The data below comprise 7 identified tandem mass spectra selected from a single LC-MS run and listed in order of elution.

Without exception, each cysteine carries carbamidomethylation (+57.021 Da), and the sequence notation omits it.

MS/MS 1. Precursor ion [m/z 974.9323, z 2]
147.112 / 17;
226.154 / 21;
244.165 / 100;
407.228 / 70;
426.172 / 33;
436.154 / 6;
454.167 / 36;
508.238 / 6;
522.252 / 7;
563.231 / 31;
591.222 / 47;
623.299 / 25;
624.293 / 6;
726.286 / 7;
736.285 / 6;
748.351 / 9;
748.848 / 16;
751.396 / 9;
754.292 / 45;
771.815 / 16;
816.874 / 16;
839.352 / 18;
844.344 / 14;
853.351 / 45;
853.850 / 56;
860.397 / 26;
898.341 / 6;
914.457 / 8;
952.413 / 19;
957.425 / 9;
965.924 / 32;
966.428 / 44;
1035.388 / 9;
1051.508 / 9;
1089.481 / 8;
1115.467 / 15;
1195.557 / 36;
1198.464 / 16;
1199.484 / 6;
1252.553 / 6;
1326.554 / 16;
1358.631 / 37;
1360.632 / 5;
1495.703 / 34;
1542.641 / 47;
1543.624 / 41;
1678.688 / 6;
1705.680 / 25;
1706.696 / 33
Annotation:
- y1 +K, 147.112
- y2 +P, 244.165
- y3 +Y, 407.228
- y4 +D, 522.252
- y5 +T, 623.299
- y6 +K, 751.396
- y7 +Y, 914.457
- y8 +H, 1051.508
- y10 +GS, 1195.557
- y11 +Y, 1358.631
- y12 +H, 1495.703
- y12(2+), 748.351
- y13(2+) +H, 816.874
- y14(2+) +S, 860.397
- b5, 454.167
- b6 +H, 591.222
- b7 +Y, 754.292
- b9 +GS, 898.341
- b10 +H, 1035.388
- b11 +Y, 1198.464
- b12 +K, 1326.554
- b14 +TD, 1542.641
- b14(2+), 771.815
- b15 +Y, 1705.680
- b15(2+), 853.351
- y2-H2O, 226.154
- b5-H2O, 436.154
- b7-H2O, 736.285
- b15-H2O(2+), 844.344
- a5, 426.172
- a6, 563.231
- precursor-H2O(2+), 965.924
- precursor-NH3(2+), 966.428
- YKTD internal, 508.238
- y12(2+) M+1, 748.848
- b15(2+) M+1, 853.850
- b15 M+1, 1706.696
Best hit: GGDSHHYGSHYKTDYPK
Certainty: confident
Calculated monoisotopic mass: 1947.8500 Da; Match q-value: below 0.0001; Protein match: Uncharacterized protein (A0A7M7G0T6); Species: Nasonia vitripennis

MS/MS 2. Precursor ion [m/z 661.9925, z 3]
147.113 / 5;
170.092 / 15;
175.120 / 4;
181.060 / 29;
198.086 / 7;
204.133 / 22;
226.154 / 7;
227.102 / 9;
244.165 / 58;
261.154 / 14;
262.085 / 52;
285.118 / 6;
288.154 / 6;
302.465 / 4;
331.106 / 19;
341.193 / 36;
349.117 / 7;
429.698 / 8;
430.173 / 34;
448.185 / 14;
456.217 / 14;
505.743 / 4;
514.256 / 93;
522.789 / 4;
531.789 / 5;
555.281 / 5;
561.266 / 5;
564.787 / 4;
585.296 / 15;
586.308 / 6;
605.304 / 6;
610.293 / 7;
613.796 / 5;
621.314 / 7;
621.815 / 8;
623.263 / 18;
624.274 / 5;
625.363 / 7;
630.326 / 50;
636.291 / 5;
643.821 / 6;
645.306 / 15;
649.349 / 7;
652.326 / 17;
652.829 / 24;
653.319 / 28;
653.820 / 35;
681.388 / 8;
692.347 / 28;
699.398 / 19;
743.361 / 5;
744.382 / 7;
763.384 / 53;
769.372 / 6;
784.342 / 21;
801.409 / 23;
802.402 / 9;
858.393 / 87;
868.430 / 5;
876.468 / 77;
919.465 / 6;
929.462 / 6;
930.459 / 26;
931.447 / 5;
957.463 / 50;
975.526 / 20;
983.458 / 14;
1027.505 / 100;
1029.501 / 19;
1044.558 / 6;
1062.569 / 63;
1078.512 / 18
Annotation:
- y1 +K, 147.113
- y2 +P, 244.165
- y6, 744.382
- y7 +G, 801.409
- y8 +E, 930.459
- y9 +P, 1027.505
- y11(2+) +DV, 621.314
- b6, 514.256
- b7 +A, 585.296
- b9 +SA, 743.361
- b10 +D, 858.393
- b10(2+), 429.698
- b11 +V, 957.463
- y2-H2O, 226.154
- y9-NH3(2+), 505.743
- y10-NH3(2+), 555.281
- a11, 929.462
- y11(2+) M+1, 621.815
Best hit: KAGAGEASADVPEGEENKPK
Certainty: confident
Calculated monoisotopic mass: 1982.9545 Da; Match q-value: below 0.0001; Protein match: Methionine aminopeptidase 2 (100117535, A0A7M7G2S0); Species: Nasonia vitripennis

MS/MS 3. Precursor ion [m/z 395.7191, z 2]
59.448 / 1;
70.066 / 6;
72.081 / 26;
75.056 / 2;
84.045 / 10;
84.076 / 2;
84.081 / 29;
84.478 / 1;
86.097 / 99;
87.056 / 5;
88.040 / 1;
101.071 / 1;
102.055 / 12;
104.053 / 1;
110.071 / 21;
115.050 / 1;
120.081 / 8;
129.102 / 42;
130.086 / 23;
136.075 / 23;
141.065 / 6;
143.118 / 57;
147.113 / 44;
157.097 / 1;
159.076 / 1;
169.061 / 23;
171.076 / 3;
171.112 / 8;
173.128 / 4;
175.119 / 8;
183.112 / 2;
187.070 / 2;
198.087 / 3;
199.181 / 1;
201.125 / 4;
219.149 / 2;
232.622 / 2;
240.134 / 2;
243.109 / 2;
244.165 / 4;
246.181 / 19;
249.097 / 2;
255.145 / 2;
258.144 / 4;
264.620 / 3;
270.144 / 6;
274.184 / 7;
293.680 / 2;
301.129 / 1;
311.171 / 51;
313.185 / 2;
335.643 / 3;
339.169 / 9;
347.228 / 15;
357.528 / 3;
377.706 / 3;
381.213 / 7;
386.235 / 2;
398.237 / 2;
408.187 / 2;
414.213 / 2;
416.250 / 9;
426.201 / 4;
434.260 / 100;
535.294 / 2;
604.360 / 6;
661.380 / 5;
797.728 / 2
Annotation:
- y1 +K, 147.113
- y2 +V, 246.181
- y3 +T, 347.228
- y4 +S, 434.260
- y6 +GI, 604.360
- y7 +G, 661.380
- b2 +EG, 187.070
- y1-H2O, 129.102
- y1-NH3, 130.086
- y4-H2O, 416.250
- y6-H2O(2+), 293.680
- b2-H2O, 169.061
- b4-H2O, 339.169
- b5-H2O, 426.201
- a1, 102.055
- a2, 159.076
- GG-CO internal, 87.056
- GG internal, 115.050
- GI-CO internal, 143.118
- GI internal, 171.112
- IS-CO internal, 173.128
- IS-H2O internal, 183.112
- IS internal, 201.125
- GIS-H2O internal, 240.134
- GIS internal, 258.144
- immonium V, 72.081
- immonium E-H2O, 84.045
- immonium K-NH3, 84.081
- immonium L/I, 86.097
Best hit: EGGISTVK
Certainty: confident
Calculated monoisotopic mass: 789.4232 Da; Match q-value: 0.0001; Protein match: SHSP domain-containing protein (100118132, A0A7M7G6A0); Species: Nasonia vitripennis

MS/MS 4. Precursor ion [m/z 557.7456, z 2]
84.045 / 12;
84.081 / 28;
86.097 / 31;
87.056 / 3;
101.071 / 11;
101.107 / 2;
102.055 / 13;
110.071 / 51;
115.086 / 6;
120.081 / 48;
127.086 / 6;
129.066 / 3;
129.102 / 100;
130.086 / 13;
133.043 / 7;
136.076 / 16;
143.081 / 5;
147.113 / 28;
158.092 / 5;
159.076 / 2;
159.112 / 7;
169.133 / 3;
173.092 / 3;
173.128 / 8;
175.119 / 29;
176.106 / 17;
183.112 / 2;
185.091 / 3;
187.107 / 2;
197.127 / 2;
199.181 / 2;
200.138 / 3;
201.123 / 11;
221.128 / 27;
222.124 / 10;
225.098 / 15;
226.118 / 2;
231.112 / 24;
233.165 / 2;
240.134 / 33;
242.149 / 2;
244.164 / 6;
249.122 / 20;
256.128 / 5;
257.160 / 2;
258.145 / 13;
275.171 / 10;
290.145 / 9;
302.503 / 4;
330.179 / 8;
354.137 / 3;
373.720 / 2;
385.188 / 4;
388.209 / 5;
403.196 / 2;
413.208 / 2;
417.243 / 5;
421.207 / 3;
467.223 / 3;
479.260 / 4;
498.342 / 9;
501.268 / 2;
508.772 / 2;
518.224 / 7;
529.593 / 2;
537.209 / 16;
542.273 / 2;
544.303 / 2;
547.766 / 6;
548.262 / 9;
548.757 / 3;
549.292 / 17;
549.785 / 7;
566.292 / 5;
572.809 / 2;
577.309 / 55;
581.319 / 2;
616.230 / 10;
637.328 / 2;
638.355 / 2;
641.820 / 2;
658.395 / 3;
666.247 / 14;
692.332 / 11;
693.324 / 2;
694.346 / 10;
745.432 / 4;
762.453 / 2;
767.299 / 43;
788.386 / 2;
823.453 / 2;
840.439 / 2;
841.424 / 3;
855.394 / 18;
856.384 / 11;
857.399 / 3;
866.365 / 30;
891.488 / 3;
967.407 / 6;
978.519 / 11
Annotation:
- y1 +R, 175.119
- y2 +D, 290.145
- y4 +SC, 537.209
- y5 +E, 666.247
- y6 +T, 767.299
- y7 +V, 866.365
- y8 +T, 967.407
- b2 +FT, 249.122
- y1-NH3, 158.092
- b2-H2O, 231.112
- b3-H2O, 330.179
- a2, 221.128
- immonium E-H2O, 84.045
- immonium E, 102.055
- immonium F, 120.081
- immonium C(cam), 133.043
Best hit: FTVTESCDR
Certainty: confident
Calculated monoisotopic mass: 1113.4761 Da; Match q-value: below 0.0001; Protein match: Groucho/TLE N-terminal Q-rich domain-containing protein (A0A7M7G2N1); Species: Nasonia vitripennis
Likely interfering peptide: HSEIVAGFQK (2+, m/z 558.30): y1 147.113, b2 225.098, y2 275.171, b3 354.137, b4 467.223, y4 479.260, b5 566.292, b6 637.328, b7 694.346, y7 762.453, b8 841.424, y8 891.488, y9 978.519

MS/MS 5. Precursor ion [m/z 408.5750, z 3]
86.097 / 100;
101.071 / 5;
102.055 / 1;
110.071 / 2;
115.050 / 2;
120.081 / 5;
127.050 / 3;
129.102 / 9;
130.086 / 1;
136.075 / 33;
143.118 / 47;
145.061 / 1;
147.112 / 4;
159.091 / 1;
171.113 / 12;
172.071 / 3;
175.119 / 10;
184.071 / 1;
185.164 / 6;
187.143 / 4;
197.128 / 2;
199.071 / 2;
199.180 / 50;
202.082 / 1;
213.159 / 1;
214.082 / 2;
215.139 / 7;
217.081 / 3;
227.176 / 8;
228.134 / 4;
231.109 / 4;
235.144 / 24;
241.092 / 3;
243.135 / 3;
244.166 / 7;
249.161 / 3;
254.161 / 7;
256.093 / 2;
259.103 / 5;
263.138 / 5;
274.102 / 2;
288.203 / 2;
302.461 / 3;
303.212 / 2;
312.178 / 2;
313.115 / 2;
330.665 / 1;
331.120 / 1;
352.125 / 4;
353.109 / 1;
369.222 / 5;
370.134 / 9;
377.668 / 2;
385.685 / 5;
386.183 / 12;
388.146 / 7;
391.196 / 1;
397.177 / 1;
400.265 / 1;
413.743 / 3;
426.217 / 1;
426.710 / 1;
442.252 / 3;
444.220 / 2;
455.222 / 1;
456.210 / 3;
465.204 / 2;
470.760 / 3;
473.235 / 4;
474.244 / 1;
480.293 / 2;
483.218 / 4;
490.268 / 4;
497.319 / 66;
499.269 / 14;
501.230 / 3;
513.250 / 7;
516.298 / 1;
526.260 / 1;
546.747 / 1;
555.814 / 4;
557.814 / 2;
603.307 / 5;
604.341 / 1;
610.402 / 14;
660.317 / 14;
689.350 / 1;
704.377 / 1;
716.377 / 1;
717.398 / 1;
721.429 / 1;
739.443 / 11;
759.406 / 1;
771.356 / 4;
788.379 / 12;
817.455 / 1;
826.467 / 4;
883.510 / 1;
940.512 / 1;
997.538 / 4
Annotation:
- y1 +K, 147.112
- y2 +P, 244.166
- y3 +R, 400.265
- y4 +P, 497.319
- y4(2+), 249.161
- y5 +I, 610.402
- y6 +E, 739.443
- y7 +S, 826.467
- y7(2+), 413.743
- y8 +G, 883.510
- y8(2+), 442.252
- y9 +G, 940.512
- y9(2+), 470.760
- y10 +G, 997.538
- y10(2+), 499.269
- y11(2+) +I, 555.814
- b2 +II, 227.176
- y1-H2O, 129.102
- y1-NH3, 130.086
- y4-NH3, 480.293
- y6-H2O, 721.429
- y10-H2O(2+), 490.268
- a2, 199.180
- GG internal, 115.050
- GS-H2O internal, 127.050
- GS internal, 145.061
- GGG internal, 172.071
- GGS-H2O internal, 184.071
- SE-H2O internal, 199.071
- GGS internal, 202.082
- EI-CO internal, 215.139
- SE internal, 217.081
- IGG internal, 228.134
- EI internal, 243.135
- PR internal, 254.161
- GSE-H2O internal, 256.093
- GGGS internal, 259.103
- GSE internal, 274.102
- immonium L/I, 86.097
- immonium E, 102.055
Best hit: IIGGGSEIPRPK
Certainty: confident
Calculated monoisotopic mass: 1222.7034 Da; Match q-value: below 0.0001; Protein match: Serpin domain-containing protein (A0A7M7QN64); Species: Nasonia vitripennis
Likely interfering peptide: AVYVQFSNHR (3+, m/z 407.54): b2 171.113, y1 175.119, y2 312.178, y3 426.217, y4 513.250, y5 660.317, y6 788.379

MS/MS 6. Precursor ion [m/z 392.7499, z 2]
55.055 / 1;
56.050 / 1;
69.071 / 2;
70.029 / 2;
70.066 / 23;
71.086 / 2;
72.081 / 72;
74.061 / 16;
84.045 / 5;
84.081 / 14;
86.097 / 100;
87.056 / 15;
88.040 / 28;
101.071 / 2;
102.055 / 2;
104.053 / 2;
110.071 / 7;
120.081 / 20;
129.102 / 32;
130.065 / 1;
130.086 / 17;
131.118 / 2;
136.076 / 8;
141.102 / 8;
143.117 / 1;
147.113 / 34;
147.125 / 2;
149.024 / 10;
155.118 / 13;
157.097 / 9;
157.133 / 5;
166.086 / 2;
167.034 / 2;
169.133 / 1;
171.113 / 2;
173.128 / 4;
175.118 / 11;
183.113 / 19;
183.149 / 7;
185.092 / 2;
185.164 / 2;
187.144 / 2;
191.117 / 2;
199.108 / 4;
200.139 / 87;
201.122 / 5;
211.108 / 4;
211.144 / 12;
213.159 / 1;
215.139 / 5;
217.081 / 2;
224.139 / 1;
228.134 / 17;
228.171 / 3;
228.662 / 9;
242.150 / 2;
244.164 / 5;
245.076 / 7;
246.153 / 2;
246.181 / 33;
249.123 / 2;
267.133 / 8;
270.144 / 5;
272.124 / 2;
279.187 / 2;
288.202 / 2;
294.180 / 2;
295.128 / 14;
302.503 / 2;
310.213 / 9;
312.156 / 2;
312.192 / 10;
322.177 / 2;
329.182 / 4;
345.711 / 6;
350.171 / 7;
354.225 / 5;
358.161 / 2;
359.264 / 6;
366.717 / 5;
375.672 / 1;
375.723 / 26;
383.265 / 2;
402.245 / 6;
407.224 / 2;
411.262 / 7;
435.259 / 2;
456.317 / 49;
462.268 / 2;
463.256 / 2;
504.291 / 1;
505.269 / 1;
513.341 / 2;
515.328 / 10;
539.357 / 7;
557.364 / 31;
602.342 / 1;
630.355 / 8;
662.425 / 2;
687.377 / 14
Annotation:
- y1 +K, 147.113
- y2 +V, 246.181
- y3 +I, 359.264
- y4 +P, 456.317
- y4(2+), 228.662
- y5 +T, 557.364
- y5(2+), 279.187
- b2 +NL, 228.134
- b3 +T, 329.182
- y1-H2O, 129.102
- y1-NH3, 130.086
- y2-H2O, 228.171
- y5-H2O, 539.357
- b2-NH3, 211.108
- b3-NH3, 312.156
- a1, 87.056
- a2, 200.139
- TP-CO internal, 171.113
- PI-CO internal, 183.149
- IV-CO internal, 185.164
- LT-CO internal, 187.144
- TP internal, 199.108
- PI internal, 211.144
- IV internal, 213.159
- LT internal, 215.139
- LTP-H2O internal, 294.180
- PIV internal, 310.213
- LTP internal, 312.192
- TPIV internal, 411.262
- immonium P, 70.066
- immonium V, 72.081
- immonium T, 74.061
- immonium K-NH3, 84.081
- immonium L/I, 86.097
Best hit: NLTPIVK
Certainty: confident
Calculated monoisotopic mass: 783.4854 Da; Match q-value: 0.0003; Protein match: Rab proteins geranylgeranyltransferase component A (100116455, A0A7M7G2A1); Species: Nasonia vitripennis
Likely interfering peptide: VGDLNLR (2+, m/z 393.73): b2 157.097, y1 175.118, b3 272.124, y2 288.202, y3 402.245, y4 515.328, y5 630.355, y6 687.377

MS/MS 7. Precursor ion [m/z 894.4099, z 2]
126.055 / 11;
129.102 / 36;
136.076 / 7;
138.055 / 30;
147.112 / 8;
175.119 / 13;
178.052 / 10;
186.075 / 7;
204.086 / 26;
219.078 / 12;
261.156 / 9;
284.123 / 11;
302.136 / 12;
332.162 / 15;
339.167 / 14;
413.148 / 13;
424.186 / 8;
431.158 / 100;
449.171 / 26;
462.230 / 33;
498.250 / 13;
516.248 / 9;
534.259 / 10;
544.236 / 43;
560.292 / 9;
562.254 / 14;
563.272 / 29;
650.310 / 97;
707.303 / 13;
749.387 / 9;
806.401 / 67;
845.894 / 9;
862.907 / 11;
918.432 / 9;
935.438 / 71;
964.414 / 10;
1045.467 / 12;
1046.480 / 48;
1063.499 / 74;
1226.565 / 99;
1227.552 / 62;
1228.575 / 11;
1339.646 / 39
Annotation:
- y1 +K, 147.112
- y2 +N, 261.156
- y4 +SN, 462.230
- y5 +T, 563.272
- y6 +S, 650.310
- y7 +V, 749.387
- y8 +G, 806.401
- y9 +E, 935.438
- y10 +Q, 1063.499
- y11 +Y, 1226.565
- y12 +L, 1339.646
- b3 +ETA, 302.136
- b4 +M(ox), 449.171
- b5 +L, 562.254
- y1-H2O, 129.102
- y10-NH3, 1046.480
- b3-H2O, 284.123
- b4-H2O, 431.158
- b5-H2O, 544.236
- b6-H2O, 707.303
- b8-H2O, 964.414
- a5, 534.259
- AM(ox) internal, 219.078
- AM(ox)L internal, 332.162
- immonium Y, 136.076
Best hit: ETAM(ox)LYQEGVSTSNNK
Certainty: confident
Calculated monoisotopic mass: 1786.8043 Da; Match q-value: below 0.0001

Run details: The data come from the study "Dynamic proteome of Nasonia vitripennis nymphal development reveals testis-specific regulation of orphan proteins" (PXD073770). The biological material was derived from Nasonia vitripennis. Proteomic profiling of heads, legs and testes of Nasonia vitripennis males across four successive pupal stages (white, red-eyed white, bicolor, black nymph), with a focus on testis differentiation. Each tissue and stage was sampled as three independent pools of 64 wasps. Cleaved with trypsin. The measurements were made on Q Exactive HF.